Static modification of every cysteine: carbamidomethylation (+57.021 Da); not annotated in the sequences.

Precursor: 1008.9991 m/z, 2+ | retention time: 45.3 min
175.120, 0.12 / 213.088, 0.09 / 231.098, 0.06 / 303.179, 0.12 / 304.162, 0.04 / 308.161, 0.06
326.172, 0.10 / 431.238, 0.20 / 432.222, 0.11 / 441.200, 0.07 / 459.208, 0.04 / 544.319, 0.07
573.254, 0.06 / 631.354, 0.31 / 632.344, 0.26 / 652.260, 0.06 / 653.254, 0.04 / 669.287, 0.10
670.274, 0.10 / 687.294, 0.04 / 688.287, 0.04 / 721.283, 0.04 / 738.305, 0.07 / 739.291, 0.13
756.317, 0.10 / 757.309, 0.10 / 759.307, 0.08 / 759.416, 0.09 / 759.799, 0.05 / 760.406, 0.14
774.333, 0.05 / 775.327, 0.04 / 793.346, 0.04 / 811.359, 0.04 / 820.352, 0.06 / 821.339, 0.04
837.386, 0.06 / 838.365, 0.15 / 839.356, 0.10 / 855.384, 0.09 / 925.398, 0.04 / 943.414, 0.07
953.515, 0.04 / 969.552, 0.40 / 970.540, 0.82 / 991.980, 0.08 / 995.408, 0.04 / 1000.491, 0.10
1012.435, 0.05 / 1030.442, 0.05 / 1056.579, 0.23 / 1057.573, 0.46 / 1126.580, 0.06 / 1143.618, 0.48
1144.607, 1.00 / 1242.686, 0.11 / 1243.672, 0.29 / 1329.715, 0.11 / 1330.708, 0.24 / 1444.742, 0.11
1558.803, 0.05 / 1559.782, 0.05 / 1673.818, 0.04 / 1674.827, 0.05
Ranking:
  ETIDNNSVSSPLQ(deam)SLQQR (high)
Chemical formula: C82H137N25O34
Source protein: Eukaryotic translation initiation factor 3 subunit E (EIF3E, P60228)
Protein's organism: Homo sapiens
Order not fixed by the main ion series: E1-T2, P11-L12
Marked peaks:
175.120 y1
213.088 b2-H2O
231.098 b2
303.179 y2
326.172 b3-H2O
431.238 y3
441.200 b4-H2O
459.208 b4
544.319 y4
573.254 b5
631.354 y5
669.287 b6-H2O
670.274 b6-NH3
687.294 b6
756.317 b7-H2O
757.309 b7-NH3
760.406 y6
774.333 b7
855.384 b8-H2O
943.414 b9-NH3
953.515 y8-NH3
970.540 y8
1000.491 prec-NH3 2+
1030.442 b10-NH3
1057.573 y9
1126.580 y10-H2O
1144.607 y10
1243.672 y11
1330.708 y12
1444.742 y13
1558.803 y14
1673.818 y15
1674.827 y15 isotope

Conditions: Sample: Homo sapiens. The digest was prepared with trypsin. Method used for fragmentation: HCD.